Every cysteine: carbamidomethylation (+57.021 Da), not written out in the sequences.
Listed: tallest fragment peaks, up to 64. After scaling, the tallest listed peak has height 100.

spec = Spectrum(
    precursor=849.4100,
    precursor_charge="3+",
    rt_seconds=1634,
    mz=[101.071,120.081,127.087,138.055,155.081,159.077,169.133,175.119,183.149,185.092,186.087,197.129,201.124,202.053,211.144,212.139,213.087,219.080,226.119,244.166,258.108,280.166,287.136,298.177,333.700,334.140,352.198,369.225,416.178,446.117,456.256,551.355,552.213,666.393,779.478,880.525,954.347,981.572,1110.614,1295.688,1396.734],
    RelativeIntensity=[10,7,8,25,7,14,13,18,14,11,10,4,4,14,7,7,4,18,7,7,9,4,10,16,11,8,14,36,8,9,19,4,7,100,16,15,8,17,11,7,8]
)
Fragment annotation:
175.119,y1
369.225,y3
456.256,y4
666.393,y6
333.700,y6(2+)
779.478,y7
880.525,y8
981.572,y9
1110.614,y10
1295.688,y12
1396.734,y13
219.080,b2
552.213,b5
954.347,b9
352.198,y3-NH3
155.081,b2-CH4SO
159.077,AS internal
169.133,PV-CO internal
183.149,LP-CO internal
185.092,SP internal
186.087,GQ internal
197.129,PV internal
201.124,VT internal
211.144,LP internal
213.087,DP internal
258.108,QE internal
280.166,PVT-H2O internal
287.136,TGQ internal
298.177,PVT internal
334.140,FGE internal
416.178,TGQE internal
101.071,Imm-Q
120.081,Imm-F
Assignment: AM[Oxidation]FGEEASDPVTGQETTLPLSPPR
Probability: 99%
Runners-up: none close
Modified residues: oxidation on M2 | Molecular formula: C109H172N28O40S | Share of listed intensity explained: 85% | Bond coverage: 13 of 23 | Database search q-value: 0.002 | Protein match: Collagen alpha-1(XIV) chain (COL14A1, A0A9L0RD15) | Location: 516-539 | Measured neutral mass: 2545.208 Da | Termini: one end was not made by the enzyme | Order not shown by the fragments: A1-M2, F3-E5, E6-D9, P10-V11, G13-Q14, P19-L20

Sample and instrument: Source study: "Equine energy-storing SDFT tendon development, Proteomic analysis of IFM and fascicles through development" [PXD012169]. Source species: Equus caballus. Recorded for this sample: material: superficial digital flexor tendon fascicles; time: foetus (6-9 months gestation). For digestion, trypsin was used. The spectra were recorded on Q Exactive.